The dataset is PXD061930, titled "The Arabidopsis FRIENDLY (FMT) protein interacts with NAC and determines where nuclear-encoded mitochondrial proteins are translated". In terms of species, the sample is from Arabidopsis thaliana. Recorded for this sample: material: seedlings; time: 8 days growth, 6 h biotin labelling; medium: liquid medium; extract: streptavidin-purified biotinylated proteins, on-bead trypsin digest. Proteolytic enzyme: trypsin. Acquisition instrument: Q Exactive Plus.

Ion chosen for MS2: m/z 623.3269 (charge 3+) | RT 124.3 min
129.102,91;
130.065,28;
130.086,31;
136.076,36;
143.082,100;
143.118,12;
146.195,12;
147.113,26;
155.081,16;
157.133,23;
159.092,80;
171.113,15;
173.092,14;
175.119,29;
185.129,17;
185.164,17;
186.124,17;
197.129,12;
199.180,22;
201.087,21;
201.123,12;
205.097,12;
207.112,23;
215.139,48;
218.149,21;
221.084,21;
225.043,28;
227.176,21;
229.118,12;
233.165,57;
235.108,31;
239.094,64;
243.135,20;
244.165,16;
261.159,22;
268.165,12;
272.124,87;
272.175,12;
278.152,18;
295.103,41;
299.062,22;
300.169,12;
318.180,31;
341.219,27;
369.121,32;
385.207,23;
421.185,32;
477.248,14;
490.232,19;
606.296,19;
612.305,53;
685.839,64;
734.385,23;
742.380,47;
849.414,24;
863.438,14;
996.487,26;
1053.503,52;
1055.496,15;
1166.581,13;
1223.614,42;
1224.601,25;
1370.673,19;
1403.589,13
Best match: AAEILFGLGFDKEMQAK
Match probability: 99%
Runners-up: none found
Modifications: none | Chemical formula: C85H134N20O25S | Precursor error: +2.1 ppm | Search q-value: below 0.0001 | Taxon: Arabidopsis thaliana | Measured neutral mass: 1866.959 Da
Labelled peaks: 147.113 y1, 218.149 y2, 477.248 y4, 606.296 y5, 734.385 y6, 849.414 y7, 996.487 y8, 1053.503 y9, 1166.581 y10, 1223.614 y11, 612.305 y11++, 1370.673 y12, 685.839 y12++, 742.380 y13++, 863.438 y15++, 143.082 b2, 272.124 b3, 385.207 b4, 129.102 y1-H2O, 130.086 y1-NH3, 201.123 y2-NH3, 490.232 y8-NH3++, 318.180 LFG internal